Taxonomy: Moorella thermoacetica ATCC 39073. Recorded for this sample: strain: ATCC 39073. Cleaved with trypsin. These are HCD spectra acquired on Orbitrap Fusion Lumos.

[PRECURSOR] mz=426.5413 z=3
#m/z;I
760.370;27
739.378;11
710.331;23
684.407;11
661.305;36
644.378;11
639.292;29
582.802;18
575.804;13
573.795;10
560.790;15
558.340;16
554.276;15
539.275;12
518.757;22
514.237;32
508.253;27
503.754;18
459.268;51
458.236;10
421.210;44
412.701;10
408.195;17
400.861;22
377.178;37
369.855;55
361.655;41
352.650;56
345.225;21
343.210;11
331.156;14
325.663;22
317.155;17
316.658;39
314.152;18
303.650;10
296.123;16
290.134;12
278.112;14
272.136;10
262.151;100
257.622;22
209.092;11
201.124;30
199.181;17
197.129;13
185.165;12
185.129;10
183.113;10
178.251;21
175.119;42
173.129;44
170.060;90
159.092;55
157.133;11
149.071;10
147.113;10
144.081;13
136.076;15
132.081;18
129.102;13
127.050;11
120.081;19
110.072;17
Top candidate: WMTVVFHN[+0.9840]SR, very high
Formula: C58H84N16O15S; Theoretical neutral mass: 1276.6023 Da; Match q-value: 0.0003; Species: Moorella thermoacetica; Measured neutral mass: 1276.602 Da; Order not shown by the fragments: W1-V4
Marked peaks: 110.072 [immonium H], 120.081 [immonium F], 159.092 [immonium W], 175.119 [y(1)], 257.622 [y(4)^2], 262.151 [y(2)], 290.134 [a(2)], 331.156 [y(5)^2], 377.178 [y(3)], 514.237 [y(4)], 661.305 [y(5)], 760.370 [y(6)]